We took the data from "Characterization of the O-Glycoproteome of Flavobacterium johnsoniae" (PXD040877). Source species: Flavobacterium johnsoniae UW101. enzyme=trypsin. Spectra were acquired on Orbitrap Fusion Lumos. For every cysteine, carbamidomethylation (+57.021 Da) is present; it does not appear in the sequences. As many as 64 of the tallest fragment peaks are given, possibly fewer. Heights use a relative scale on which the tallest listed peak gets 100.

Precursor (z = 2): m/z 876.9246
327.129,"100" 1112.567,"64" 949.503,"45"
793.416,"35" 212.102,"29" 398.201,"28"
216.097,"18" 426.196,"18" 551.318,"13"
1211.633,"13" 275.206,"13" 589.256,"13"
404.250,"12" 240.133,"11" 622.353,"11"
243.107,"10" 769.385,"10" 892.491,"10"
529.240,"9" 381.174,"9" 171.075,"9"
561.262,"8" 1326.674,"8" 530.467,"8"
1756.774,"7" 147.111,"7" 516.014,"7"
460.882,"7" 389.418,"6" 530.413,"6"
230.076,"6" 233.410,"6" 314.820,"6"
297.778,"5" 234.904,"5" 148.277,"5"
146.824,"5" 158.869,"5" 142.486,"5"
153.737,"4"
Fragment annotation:
* 147.11 = y1
* 275.21 = y2
* 404.25 = y3
* 551.32 = y4
* 622.35 = y5
* 793.42 = y7
* 892.49 = y8
* 949.50 = y9
* 1112.57 = y10
* 1211.63 = y11
* 1326.67 = y12
* 769.39 = y14++
* 216.10 = b2
* 212.10 = internal-NP
* 230.08 = internal-ND
* 243.11 = internal-GNA
* 327.13 = internal-PND
* 426.20 = internal-PNDV
* 589.26 = internal-PNDVY
Proposed peptides:
- TNPNDVYGVGNAFEKK - 0.99
Modifications: none; Elemental formula: C77H117N21O26; Theoretical neutral mass: 1751.8479 Da; Mass error: -7.5 ppm; Explained intensity: 73%; Bonds covered: 12 of 15; Source protein: TPR repeat-containing protein (Fjoh_0846, A5FLP6); Protein positions: 116-131; Protein's organism: Flavobacterium johnsoniae; Observed mass: 1751.835 Da; Order not shown by the fragments: T1-N2, P3-N4, G10-N11